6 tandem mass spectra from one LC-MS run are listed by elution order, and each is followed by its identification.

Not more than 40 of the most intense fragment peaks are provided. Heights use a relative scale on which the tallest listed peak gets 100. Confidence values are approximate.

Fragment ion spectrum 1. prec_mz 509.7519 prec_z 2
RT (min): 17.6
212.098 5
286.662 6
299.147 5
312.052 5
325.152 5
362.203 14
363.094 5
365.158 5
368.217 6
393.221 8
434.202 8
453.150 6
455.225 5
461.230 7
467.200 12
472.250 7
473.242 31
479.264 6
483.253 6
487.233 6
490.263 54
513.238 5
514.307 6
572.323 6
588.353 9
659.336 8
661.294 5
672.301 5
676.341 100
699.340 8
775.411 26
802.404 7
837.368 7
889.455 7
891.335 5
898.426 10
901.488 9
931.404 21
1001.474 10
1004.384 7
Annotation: y3 +TNK 362.203; y4 +Q 490.263; y5 +W 676.341; y6 +V 775.411; y7 +N 889.455; y4-H2O 472.250; b3-H2O 325.152
Candidate peptides:
1. ENVWQTNK (confidence 0.99)

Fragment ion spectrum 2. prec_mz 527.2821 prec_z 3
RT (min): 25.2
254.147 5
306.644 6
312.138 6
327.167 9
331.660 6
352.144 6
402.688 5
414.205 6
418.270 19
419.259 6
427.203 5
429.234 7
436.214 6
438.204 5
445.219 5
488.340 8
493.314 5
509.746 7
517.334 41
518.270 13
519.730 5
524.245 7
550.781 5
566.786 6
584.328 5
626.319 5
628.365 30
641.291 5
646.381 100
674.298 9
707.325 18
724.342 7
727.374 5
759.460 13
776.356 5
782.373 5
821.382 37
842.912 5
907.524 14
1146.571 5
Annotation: y4 418.270; y5 +V 517.334; y6 +E 646.381; y7 +I 759.460; b7 707.325; b8 +N 821.382; y6-H2O 628.365; internal EVIS 429.234
Candidate peptides:
1. FKTGESGNIEVISAK (confidence 0.90)

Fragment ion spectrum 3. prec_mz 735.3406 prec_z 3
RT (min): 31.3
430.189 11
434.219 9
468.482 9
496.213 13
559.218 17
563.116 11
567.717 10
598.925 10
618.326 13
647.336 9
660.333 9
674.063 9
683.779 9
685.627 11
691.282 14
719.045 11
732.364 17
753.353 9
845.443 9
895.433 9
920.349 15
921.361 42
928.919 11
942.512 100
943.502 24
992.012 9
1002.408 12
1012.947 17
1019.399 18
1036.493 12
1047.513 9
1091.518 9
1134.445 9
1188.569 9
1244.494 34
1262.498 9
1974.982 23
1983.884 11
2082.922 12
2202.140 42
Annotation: y5 618.326; y6 +N 732.364; y7 +I 845.443; y8 +P 942.512; b5 691.282; b7 +DN 920.349; b9 +VD 1134.445; b9^2+ 567.717; b10 +Q 1262.498; b9-NH3^2+ 559.218; b10-H2O 1244.494
Candidate peptides:
1. DYHQFDNVDQPINNPYPK (confidence 0.90)

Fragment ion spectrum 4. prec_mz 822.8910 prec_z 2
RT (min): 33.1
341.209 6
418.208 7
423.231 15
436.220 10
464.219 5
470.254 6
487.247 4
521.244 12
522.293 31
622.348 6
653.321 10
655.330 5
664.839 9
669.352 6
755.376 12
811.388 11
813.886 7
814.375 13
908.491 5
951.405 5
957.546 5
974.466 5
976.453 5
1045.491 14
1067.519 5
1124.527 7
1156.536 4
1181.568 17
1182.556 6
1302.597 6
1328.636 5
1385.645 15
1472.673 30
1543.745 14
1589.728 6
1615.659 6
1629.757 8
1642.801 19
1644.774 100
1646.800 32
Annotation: y3 +FEK 423.231; y4 +V 522.293; y9 1067.519; y10 +G 1124.527; y11 +G 1181.568; y12 +F 1328.636; y13 +G 1385.645; y14 +S 1472.673; y15 +A 1543.745; b5 464.219; b6 +G 521.244; a5 436.220; precursor-H2O^2+ 813.886; precursor-NH3^2+ 814.375; precursor 1644.774
Candidate peptides:
1. TASGFGGC(+57.02)NTAVVFEK (confidence 0.99)

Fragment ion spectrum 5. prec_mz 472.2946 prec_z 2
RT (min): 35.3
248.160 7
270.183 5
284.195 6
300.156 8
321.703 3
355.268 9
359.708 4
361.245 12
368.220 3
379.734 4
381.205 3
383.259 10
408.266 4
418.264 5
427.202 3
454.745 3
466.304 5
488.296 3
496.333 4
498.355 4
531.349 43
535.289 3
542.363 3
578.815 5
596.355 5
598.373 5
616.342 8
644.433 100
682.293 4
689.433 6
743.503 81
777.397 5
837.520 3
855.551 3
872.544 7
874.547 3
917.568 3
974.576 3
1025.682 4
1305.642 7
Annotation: y2 +TK 248.160; y3 +I 361.245; y5 +GI 531.349; y6 +L 644.433; y7 +V 743.503; y8 +E 872.544; b3 +AEV 300.156; internal VLG 270.183; internal LGI 284.195
Candidate peptides:
1. AEVLGIITK (confidence 0.99)

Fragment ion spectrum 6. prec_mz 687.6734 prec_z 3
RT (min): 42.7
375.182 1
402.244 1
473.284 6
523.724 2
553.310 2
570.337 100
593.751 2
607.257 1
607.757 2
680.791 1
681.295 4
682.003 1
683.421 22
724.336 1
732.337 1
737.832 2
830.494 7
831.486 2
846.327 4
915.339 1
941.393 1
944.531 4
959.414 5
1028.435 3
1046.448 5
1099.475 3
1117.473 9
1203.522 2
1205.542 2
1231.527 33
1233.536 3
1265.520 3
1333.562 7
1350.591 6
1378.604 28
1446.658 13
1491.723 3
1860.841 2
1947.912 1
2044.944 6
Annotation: y3 +NLR 402.244; y4 +A 473.284; y5 +P 570.337; y6 +L 683.421; y7 +F 830.494; y8 +N 944.531; y17 1947.912; b7 846.327; b8 +L 959.414; b9 +S 1046.448; b9^2+ 523.724; b10 +A 1117.473; b11 +N 1231.527; b12 +F 1378.604; y5-NH3 553.310; b8-H2O 941.393; b9-H2O 1028.435; b10-H2O 1099.475; b11-H2O^2+ 607.257; b11-NH3^2+ 607.757; b12-H2O^2+ 680.791; b12-NH3^2+ 681.295; b13-NH3^2+ 737.832; a11 1203.522; a12 1350.591; precursor-NH3^3+ 682.003
Candidate peptides:
1. ISYDHDDLSANFLPANLR (confidence 0.99)

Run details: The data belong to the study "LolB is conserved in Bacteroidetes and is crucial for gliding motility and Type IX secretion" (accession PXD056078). Taxon: Flavobacterium johnsoniae. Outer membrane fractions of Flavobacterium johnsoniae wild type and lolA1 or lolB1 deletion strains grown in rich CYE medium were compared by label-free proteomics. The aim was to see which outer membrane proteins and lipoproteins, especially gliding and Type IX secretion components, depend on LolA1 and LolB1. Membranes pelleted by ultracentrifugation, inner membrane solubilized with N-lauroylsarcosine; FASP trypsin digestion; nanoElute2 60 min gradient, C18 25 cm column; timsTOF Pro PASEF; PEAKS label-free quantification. The protease used was trypsin. Measured on timsTOF Pro.